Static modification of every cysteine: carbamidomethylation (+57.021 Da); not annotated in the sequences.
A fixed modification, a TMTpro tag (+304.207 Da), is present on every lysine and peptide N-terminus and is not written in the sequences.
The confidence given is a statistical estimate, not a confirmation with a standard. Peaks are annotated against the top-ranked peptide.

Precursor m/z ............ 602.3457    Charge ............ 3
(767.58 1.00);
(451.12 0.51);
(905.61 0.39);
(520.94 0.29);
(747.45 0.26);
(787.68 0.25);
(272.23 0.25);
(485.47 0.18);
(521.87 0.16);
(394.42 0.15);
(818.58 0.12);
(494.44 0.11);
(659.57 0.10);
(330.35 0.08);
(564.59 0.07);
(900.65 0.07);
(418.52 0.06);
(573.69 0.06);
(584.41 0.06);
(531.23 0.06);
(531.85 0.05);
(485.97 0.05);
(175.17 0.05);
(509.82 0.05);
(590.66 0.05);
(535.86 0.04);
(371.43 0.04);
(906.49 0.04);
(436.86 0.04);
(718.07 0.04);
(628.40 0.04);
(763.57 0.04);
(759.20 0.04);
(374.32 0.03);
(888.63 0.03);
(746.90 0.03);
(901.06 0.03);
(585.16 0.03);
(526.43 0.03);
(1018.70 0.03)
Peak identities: 767.58 -> b11^2; 451.12 -> b5^2; 905.61 -> y8; 520.94 -> b7-H2O^2; 747.45 -> y6; 787.68 -> b4; 272.23 -> y2; 485.47 -> y4; 394.42 -> b4^2; 818.58 -> y7; 494.44 -> b6^2; 659.57 -> b3; 900.65 -> b5; 418.52 -> b1; 175.17 -> y1; 509.82 -> y9^2; 371.43 -> y3; 906.49 -> y8 isotope; 718.07 -> b10^2; 374.32 -> y6^2; 1018.70 -> y9
Sequences that fit:
* LLQQISAFDNVPR, confident, 99%
PTMs: only the fixed ones
Calculated monoisotopic mass: 1804.0168 Da
Precursor mass error: -0.8 ppm
Intensity explained: 80%
Bond coverage: 10 of 12
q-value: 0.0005
From protein: Cell growth-regulating nucleolar protein (Lyar, Q08288)
Observed mass: 1804.015 Da
Order taken from the database: L2-Q3, F8-D9

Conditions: The sample is from Mus musculus. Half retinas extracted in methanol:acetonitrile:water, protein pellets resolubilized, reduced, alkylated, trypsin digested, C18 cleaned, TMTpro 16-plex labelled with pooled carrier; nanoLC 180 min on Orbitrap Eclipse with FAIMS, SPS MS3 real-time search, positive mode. Digestion enzyme: trypsin. Measured on Orbitrap Eclipse (CID). Fragment masses are of low resolution, good to about 0.5 m/z.